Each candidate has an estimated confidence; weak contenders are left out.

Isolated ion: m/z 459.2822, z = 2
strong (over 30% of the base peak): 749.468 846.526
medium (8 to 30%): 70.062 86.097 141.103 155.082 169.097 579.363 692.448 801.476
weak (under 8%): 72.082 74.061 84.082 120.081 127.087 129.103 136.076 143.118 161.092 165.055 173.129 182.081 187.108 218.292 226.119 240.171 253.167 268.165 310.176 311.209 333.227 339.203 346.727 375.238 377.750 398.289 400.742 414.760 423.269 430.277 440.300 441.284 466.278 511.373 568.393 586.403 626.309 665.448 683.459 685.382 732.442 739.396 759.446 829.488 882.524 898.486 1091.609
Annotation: 84.082 is imm(K-NH3), 86.097 is imm(L/I), 127.087 is int. PG-CO, 136.076 is imm(Y), 141.103 is a2, 155.082 is int. PG, 169.097 is b2, 182.081 is y1, 226.119 is b3, 268.165 is int. PGI, 310.176 is y2, 311.209 is a4, 339.203 is b4, 346.727 is y5^2, 375.238 is y6^2, 398.289 is int. IRK, 440.300 is int. GIIR, 466.278 is y3, 511.373 is int. IIRK, 579.363 is y4, 665.448 is int. PGIIRK, 692.448 is y5, 732.442 is y6-NH3, 749.468 is y6, 829.488 is y7-NH3, 846.526 is y7
Interpretation: APGIIRKY (99%)
PTMs: none
Chemical formula: C43H72N12O10
Theoretical neutral mass: 916.5494 Da
Error: +0.4 ppm
Bond coverage: 7 of 7
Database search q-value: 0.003
Protein match: Carbohydrate sulfotransferase 10 (CHST10, O43529)
Location: 218-225
Taxon: Homo sapiens
Observed mass: 916.550 Da

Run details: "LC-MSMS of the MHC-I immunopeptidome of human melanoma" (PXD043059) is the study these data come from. In terms of species, the sample is from Homo sapiens. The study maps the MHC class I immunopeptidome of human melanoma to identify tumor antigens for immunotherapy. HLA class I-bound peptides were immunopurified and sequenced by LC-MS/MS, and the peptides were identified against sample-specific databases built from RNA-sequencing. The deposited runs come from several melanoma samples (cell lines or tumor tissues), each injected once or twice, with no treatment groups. No protease was added before measurement. Data acquired on orbitrap.